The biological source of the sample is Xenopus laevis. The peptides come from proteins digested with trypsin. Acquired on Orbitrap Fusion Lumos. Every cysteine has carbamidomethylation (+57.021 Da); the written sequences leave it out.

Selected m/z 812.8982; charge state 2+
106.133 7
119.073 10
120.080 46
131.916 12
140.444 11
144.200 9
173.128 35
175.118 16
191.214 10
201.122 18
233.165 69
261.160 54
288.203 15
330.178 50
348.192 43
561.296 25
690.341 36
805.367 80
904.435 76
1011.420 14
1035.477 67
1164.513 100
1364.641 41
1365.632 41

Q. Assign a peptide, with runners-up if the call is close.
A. LFSIEMVDESGEIR, confident

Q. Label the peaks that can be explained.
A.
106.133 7 n/a
119.073 10 n/a
120.080 46 imm(F)
131.916 12 n/a
140.444 11 n/a
144.200 9 n/a
173.128 35 int(SI-CO)
175.118 16 y1
191.214 10 n/a
201.122 18 int(SI)
233.165 69 a2
261.160 54 b2
288.203 15 y2
330.178 50 b3-H2O
348.192 43 b3
561.296 25 y5
690.341 36 y6
805.367 80 y7
904.435 76 y8
1011.420 14 n/a
1035.477 67 y9
1164.513 100 y10
1364.641 41 y12
1365.632 41 n/a

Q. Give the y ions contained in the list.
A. y1, y2, y5, y6, y7, y8, y9, y10 and y12.

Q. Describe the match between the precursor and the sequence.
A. The m/z should be 812.8980 in theory, so the error is +0.3 ppm.

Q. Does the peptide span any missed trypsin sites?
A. Zero missed sites.

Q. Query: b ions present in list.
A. b2 and b3.